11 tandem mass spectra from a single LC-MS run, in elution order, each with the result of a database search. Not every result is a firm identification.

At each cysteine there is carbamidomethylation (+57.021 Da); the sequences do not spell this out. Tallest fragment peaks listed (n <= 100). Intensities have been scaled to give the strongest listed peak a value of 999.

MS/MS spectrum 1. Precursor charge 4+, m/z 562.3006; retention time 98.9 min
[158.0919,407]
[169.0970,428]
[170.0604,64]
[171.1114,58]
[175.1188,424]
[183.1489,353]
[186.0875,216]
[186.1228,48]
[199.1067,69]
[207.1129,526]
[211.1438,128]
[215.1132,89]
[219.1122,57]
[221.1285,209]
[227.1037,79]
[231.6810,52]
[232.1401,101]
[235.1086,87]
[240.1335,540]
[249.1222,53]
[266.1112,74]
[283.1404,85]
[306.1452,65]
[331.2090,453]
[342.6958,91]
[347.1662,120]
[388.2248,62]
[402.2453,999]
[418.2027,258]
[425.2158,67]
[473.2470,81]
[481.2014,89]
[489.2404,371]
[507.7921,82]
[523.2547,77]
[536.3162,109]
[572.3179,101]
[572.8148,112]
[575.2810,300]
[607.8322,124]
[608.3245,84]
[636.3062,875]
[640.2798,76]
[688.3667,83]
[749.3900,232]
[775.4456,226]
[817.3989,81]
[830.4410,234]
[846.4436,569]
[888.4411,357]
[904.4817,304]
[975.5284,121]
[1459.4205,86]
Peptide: NAPAAPAKPAAPAAEAPIFAAGDR picked at isotope +1
Est. probability: 0.90
Alternatives: none
Fragment matches: y1 (175.1188), y3 (347.1662), y4 (418.2027), y5 (489.2404), y6 (636.3062), y7 (749.3900), y8 (846.4436), b2 (186.0875), b3 (283.1404), b5 (425.2158), b3-NH3 (266.1112), a2 (158.0919), int(APA) (240.1335), int(PAAPAK) (536.3162)

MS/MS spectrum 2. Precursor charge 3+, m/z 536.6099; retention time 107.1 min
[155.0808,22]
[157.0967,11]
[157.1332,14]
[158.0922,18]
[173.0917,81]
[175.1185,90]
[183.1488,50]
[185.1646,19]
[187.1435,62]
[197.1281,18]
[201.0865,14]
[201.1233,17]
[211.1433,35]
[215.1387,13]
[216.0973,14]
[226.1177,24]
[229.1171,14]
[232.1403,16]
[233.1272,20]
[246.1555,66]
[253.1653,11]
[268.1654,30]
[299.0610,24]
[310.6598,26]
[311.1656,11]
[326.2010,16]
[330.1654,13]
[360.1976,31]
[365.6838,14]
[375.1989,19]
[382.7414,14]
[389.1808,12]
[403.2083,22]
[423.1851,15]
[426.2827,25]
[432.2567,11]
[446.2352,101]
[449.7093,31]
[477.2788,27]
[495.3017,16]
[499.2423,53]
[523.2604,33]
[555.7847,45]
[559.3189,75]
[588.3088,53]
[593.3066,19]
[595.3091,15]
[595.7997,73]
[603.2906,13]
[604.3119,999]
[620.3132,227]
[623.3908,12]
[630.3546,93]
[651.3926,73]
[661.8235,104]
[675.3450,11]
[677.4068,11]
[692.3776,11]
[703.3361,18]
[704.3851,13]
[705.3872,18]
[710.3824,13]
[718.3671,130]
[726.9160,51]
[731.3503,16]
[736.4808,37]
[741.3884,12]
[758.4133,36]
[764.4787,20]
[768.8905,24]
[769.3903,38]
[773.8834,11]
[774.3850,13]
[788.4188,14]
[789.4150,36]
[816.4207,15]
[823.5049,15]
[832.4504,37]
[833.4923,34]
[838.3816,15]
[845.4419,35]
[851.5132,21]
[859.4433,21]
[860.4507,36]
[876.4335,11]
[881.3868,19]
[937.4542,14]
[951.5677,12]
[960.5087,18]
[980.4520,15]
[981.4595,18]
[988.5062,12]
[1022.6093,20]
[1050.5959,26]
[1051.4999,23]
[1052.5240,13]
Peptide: no reliable match

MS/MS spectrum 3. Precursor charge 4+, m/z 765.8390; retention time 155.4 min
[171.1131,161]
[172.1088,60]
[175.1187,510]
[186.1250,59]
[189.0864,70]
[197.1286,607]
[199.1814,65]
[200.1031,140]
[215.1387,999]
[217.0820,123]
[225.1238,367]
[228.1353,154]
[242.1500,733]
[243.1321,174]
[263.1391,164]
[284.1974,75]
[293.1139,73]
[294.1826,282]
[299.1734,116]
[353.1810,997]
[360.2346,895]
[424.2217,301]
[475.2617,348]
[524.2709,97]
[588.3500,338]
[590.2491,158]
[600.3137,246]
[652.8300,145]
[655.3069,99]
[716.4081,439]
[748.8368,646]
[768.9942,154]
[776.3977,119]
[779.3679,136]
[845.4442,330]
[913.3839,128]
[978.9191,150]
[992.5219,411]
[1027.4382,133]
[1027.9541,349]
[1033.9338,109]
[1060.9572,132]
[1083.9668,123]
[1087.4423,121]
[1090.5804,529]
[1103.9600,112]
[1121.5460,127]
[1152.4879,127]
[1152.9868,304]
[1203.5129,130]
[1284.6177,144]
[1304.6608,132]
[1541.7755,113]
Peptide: EIQAVDTPSYDEDSGFYEFEQLDGKR, carrying a sodium ion in place of a proton (+21.982 Da) at an undetermined site
Est. probability: 0.90
Alternatives: none
Fragment matches: y1 (175.1187), y3 (360.2346), y4 (475.2617), y5 (588.3500), y6 (716.4081), y7 (845.4442), y8 (992.5219), y9 (1121.5460), y10 (1284.6177), y16(2+) (978.9191), y18(2+) (1103.9600), y19(2+) (1152.4879), b2 (243.1321), y3-NH3(2+) (172.1088), y13-H2O(2+) (779.3679), b2-H2O (225.1238), b3-H2O (353.1810), b4-H2O (424.2217), b5-NH3 (524.2709), a2 (215.1387), int(AV) (171.1131), int(GK) (186.1250), int(DT-CO) (189.0864), int(QA) (200.1031), int(DT) (217.0820), int(IQ) (242.1500), int(YE) (293.1139), int(QAV) (299.1734), y19(2+) iso1 (1152.9868)

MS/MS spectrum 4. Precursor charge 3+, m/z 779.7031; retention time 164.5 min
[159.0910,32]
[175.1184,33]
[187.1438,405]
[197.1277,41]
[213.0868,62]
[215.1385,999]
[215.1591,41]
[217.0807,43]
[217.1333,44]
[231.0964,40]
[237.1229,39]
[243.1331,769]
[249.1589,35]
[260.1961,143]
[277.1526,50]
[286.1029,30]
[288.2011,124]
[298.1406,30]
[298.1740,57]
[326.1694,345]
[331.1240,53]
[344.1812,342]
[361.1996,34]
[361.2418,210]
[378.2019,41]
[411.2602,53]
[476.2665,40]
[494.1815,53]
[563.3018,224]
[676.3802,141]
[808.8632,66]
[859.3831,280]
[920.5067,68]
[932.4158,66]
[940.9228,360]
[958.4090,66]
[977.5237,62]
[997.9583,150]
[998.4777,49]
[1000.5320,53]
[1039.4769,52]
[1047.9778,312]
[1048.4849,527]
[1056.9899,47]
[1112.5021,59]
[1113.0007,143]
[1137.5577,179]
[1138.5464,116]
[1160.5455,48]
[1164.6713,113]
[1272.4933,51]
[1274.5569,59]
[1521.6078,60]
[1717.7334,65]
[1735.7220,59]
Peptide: IETLYTNDIDCGPFISDTLK, carrying a sodium ion in place of a proton (+21.982 Da) at an undetermined site
Est. probability: 0.90
Alternatives: none
Fragment matches: y2 (260.1961), y3 (361.2418), y4 (476.2665), y5 (563.3018), y6 (676.3802), y8 (920.5067), y9 (977.5237), y10 (1137.5577), y11 (1274.5569), y14(2+) (808.8632), y15(2+) (859.3831), y16(2+) (940.9228), y18(2+) (1047.9778), y19(2+) (1112.5021), b2 (243.1331), b3 (344.1812), y16-NH3(2+) (932.4158), y18-NH3(2+) (1039.4769), b3-H2O (326.1694), a2 (215.1385), int(ET-H2O) (213.0868), int(DT) (217.0807), int(ET) (231.0964), int(LY-CO) (249.1589), int(LY) (277.1526), int(TND) (331.1240), int(TLY) (378.2019), y18(2+) iso1 (1048.4849), y19(2+) iso1 (1113.0007)

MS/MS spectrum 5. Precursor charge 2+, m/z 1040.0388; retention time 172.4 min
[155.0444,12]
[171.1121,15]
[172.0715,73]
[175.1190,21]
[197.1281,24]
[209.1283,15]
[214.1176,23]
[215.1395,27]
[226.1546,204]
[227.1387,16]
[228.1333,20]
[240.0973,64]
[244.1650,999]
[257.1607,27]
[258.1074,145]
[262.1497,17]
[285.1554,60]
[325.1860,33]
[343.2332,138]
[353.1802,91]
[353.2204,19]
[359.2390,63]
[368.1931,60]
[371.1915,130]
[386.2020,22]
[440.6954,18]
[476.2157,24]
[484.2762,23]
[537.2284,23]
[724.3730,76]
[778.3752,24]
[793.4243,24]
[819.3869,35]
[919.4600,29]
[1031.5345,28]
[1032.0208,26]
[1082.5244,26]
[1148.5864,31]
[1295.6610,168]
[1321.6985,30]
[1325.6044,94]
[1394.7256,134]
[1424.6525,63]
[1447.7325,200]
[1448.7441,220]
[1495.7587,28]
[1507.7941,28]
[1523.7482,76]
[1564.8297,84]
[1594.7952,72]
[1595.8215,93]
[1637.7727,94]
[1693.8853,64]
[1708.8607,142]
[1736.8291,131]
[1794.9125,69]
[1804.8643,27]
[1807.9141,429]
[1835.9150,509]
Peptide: GNITEGLVFENEVVGGVVPK with a sodium ion in place of a proton (+21.982 Da) (unlocalised)
Est. probability: 0.90
Alternatives: none
Fragment matches: y2 (244.1650), y3 (343.2332), y11 (1148.5864), y12 (1295.6610), y13 (1394.7256), y14 (1507.7941), y15 (1564.8297), y16 (1693.8853), y17 (1794.9125), b2 (172.0715), b3 (285.1554), b4 (386.2020), b10 (1082.5244), b12 (1325.6044), b13 (1424.6525), b14 (1523.7482), b16 (1637.7727), b17 (1736.8291), b18 (1835.9150), y2-H2O (226.1546), y2-NH3 (227.1387), b2-NH3 (155.0444), b4-H2O (368.1931), a3 (257.1607), a18 (1807.9141), precursor-NH3(2+) (1031.5345), int(GL) (171.1121), int(VP) (197.1281), int(VGG) (214.1176), int(IT) (215.1395), int(NI) (228.1333), int(GVVP) (353.2204)

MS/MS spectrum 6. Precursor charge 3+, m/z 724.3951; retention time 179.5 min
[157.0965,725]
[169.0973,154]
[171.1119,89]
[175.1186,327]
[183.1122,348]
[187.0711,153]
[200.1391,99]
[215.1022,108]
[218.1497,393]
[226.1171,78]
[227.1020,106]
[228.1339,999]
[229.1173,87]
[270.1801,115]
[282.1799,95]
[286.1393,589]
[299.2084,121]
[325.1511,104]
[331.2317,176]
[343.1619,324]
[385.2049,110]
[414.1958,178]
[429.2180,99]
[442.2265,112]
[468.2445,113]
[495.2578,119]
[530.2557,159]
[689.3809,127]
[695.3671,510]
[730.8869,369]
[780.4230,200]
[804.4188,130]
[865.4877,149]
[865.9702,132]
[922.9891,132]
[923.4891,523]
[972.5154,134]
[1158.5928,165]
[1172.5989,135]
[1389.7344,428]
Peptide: VGAVDAVVAPEQLQAAALDLAK and a sodium ion in place of a proton (+21.982 Da), position not fixed by the fragments
Est. probability: 0.40
Alternatives: none
Fragment matches: y2 (218.1497), y3 (331.2317), y4 (468.2445), y13 (1389.7344), y13(2+) (695.3671), y14(2+) (730.8869), y15(2+) (780.4230), y17(2+) (865.4877), y18(2+) (922.9891), y19(2+) (972.5154), b2 (157.0965), b3 (228.1339), b5 (442.2265), b6-H2O (495.2578), a3 (200.1391), int(AP) (169.0973), int(AV) (171.1119), int(DA) (187.0711), int(VD) (215.1022), int(PE) (227.1020), int(AVV) (270.1801), int(AVD) (286.1393), int(GAVD) (343.1619), int(VDAV) (385.2049)

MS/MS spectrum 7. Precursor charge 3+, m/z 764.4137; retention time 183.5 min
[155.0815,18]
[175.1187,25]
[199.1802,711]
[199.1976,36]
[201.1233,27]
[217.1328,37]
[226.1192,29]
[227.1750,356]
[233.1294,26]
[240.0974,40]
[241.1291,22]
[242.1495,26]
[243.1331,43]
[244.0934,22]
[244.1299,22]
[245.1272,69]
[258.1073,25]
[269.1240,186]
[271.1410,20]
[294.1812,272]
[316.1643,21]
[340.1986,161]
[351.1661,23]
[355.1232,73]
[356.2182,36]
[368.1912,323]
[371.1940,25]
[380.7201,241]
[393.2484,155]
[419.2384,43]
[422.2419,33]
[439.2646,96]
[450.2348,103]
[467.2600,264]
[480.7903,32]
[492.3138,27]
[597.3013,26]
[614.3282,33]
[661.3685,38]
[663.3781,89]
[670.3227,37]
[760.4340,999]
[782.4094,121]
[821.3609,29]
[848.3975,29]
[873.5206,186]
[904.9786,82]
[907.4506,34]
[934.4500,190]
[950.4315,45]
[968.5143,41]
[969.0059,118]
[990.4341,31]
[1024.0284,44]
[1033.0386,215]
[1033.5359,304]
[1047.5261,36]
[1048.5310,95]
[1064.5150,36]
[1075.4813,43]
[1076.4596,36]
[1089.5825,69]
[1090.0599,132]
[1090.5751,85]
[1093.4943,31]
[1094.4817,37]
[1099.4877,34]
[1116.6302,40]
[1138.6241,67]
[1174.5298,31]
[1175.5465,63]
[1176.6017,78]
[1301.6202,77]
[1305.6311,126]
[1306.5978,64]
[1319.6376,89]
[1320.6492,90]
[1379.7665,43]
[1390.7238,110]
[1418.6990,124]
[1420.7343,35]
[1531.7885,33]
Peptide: ILEQDLAELQGSVIPGNVVFK and a sodium ion in place of a proton (+21.982 Da), position not fixed by the fragments
Est. probability: 0.90
Alternatives: none
Fragment matches: y2 (294.1812), y3 (393.2484), y4 (492.3138), y6 (663.3781), y7 (760.4340), y7(2+) (380.7201), y8 (873.5206), y11 (1116.6302), y18(2+) (968.5143), y19(2+) (1033.0386), y20(2+) (1089.5825), b2 (227.1750), b3 (356.2182), b8 (934.4500), b9 (1047.5261), b12 (1319.6376), b13 (1418.6990), b14 (1531.7885), y12-NH3(2+) (614.3282), y19-H2O(2+) (1024.0284), b12-H2O (1301.6202), a2 (199.1802), a13 (1390.7238), int(PG) (155.0815), int(GSV-H2O) (226.1192), int(EQ-H2O) (240.0974), int(LQ) (242.1495), int(LE) (243.1331), int(GSV) (244.1299), int(EQ) (258.1073), int(PGN) (269.1240), int(GNV) (271.1410), int(PGNV) (368.1912), int(LEQ) (371.1940), int(PGNVV) (467.2600), y19(2+) iso1 (1033.5359), b12 iso1 (1320.6492)

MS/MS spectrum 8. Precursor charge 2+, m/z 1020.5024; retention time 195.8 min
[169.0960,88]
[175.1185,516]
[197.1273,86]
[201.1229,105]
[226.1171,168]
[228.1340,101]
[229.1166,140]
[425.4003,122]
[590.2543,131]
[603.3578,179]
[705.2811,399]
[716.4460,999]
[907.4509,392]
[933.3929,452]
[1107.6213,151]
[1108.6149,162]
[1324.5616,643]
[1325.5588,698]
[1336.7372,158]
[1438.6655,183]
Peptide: LNPQDDLDYLDIPAFLR plus a sodium ion in place of a proton (+21.982 Da), site not determined
Est. probability: 0.40
Alternatives: none
Fragment matches: y1 (175.1185), y5 (603.3578), y6 (716.4460), y9 (1107.6213), b2 (228.1340), b5 (590.2543), b6 (705.2811), b8 (933.3929), b11 (1324.5616), int(PA) (169.0960), int(DL-CO) (201.1229), int(PQ) (226.1171), int(DL) (229.1166), y9 iso1 (1108.6149), b11 iso1 (1325.5588)

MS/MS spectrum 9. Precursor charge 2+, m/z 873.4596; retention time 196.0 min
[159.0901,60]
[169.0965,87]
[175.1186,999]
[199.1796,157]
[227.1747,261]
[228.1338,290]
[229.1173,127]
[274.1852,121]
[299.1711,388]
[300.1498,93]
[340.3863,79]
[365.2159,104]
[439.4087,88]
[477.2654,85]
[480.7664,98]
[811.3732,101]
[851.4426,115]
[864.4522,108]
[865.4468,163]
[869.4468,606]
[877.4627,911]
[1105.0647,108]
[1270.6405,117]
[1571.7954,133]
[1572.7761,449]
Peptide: unidentified

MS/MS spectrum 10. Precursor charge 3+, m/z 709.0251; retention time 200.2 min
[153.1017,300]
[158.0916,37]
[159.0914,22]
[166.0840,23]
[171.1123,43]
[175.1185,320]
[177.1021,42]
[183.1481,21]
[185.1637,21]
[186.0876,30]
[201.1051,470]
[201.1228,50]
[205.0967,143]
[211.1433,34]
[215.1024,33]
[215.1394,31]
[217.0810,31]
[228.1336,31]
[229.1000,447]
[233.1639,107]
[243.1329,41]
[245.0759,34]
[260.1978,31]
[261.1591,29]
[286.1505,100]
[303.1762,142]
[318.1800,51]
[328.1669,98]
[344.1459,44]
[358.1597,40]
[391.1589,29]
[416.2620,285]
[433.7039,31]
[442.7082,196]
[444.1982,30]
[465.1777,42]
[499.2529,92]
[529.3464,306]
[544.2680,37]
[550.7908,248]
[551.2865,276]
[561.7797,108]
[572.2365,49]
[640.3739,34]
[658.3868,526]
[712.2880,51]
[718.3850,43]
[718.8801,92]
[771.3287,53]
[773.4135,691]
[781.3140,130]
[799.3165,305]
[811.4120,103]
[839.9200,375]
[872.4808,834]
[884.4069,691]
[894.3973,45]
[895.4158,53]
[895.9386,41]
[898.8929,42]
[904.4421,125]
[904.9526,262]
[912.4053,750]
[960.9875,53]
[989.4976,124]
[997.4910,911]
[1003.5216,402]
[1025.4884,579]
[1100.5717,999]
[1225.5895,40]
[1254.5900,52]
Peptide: FGLEGGESLIPMVDEIIQR plus a sodium ion in place of a proton (+21.982 Da), site not determined
Est. probability: 0.90
Alternatives: none
Fragment matches: y1 (175.1185), y2 (303.1762), y3 (416.2620), y4 (529.3464), y5 (658.3868), y6 (773.4135), y7 (872.4808), y8 (1003.5216), y9 (1100.5717), y9(2+) (550.7908), y14(2+) (811.4120), y15(2+) (839.9200), y16(2+) (904.4421), y17(2+) (960.9875), y18(2+) (989.4976), b2 (205.0967), b3 (318.1800), b7 (712.2880), b8 (799.3165), b9 (912.4053), b10 (1025.4884), y1-NH3 (158.0916), y2-NH3 (286.1505), y5-H2O (640.3739), y16-NH3(2+) (895.9386), b8-H2O (781.3140), b9-H2O (894.3973), a2 (177.1021), a8 (771.3287), a9 (884.4069), a10 (997.4910), int(GL) (171.1123), int(IP-CO) (183.1481), int(PM-CO) (201.1051), int(SL) (201.1228), int(IP) (211.1433), int(VD) (215.1024), int(LE-CO) (215.1394), int(DE-CO) (217.0810), int(PM) (229.1000), int(LE) (243.1329), int(DE) (245.0759), int(PMV) (328.1669), int(VDE) (344.1459), int(DEI) (358.1597), int(PMVDE) (572.2365)

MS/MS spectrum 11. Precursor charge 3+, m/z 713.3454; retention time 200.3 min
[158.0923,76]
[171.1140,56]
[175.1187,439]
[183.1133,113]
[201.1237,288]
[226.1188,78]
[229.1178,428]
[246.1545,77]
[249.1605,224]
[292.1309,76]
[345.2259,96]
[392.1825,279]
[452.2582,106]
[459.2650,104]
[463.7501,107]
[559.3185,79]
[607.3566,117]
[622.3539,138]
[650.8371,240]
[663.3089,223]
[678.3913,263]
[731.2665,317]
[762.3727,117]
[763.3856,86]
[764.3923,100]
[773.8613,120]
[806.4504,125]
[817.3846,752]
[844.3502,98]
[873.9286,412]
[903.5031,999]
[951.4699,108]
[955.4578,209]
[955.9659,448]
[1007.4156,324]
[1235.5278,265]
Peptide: LDYLSMDFLDPQAYVGLR + a sodium ion in place of a proton (+21.982 Da) (site open)
Est. probability: 0.90
Alternatives: none
Fragment matches: y1 (175.1187), y3 (345.2259), y5 (607.3566), y6 (678.3913), y7 (806.4504), y8 (903.5031), y8(2+) (452.2582), y11(2+) (650.8371), y13(2+) (773.8613), y14(2+) (817.3846), y15(2+) (873.9286), y16(2+) (955.4578), b2 (229.1178), b3 (392.1825), b10 (1235.5278), y1-NH3 (158.0923), a2 (201.1237), int(GL) (171.1140), int(PQ) (226.1188), y16(2+) iso1 (955.9659)

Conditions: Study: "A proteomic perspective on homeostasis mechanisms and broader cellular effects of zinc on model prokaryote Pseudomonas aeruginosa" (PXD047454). The sample derives from Pseudomonas aeruginosa PAO1. Sample details: material: cells; medium: M9 minimal medium; time: 16 h (mid-log phase). The protein sample was treated with trypsin for digestion. Acquisition instrument: Q Exactive.